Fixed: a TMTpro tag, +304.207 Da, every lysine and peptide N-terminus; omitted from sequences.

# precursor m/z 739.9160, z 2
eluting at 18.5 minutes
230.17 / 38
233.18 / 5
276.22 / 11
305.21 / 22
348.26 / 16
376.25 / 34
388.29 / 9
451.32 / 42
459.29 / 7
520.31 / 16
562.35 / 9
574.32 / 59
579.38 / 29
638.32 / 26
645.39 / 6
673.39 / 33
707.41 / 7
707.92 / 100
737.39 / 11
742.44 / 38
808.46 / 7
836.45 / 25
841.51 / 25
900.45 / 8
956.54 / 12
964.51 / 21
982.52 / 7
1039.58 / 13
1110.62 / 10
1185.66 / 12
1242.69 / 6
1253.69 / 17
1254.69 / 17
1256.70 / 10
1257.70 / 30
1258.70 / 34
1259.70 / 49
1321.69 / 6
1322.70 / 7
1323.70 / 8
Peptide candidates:
1) AM[Oxidation]DVYQK, very high
Modifications: oxidation on M2
Calculated monoisotopic mass: 1477.8096 Da
Precursor mass error: +5.3 ppm
Backbone bonds with an ion: 6 of 6
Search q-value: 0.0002
Protein: Stress-induced-phosphoprotein 1 (Stip1, Q60864)
Species: Mus musculus
Precursor neutral mass: 1477.817 Da
Stretches of unproven order: none
Fragment ions:
- intact tag, 305.21
- a1, 348.26
- b1, 376.25
- y1, 451.32
- b2-CH4SO, 459.29
- y2-NH3, 562.35
- b3-CH4SO, 574.32
- y2, 579.38
- b3, 638.32
- b4-CH4SO, 673.39
- precursor-CH4SO(2+), 707.92
- b4, 737.39
- y3, 742.44
- b5-CH4SO, 836.45
- y4, 841.51
- b5, 900.45
- y5, 956.54
- b6-CH4SO, 964.51
- y6-CH4SO, 1039.58

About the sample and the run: Sample: Mus musculus. Conditions of this sample: material: heart tissue; fraction: 31. Peptides were produced with trypsin as the protease. Mass spectrometer: Q Exactive HF. Fragmentation method: HCD.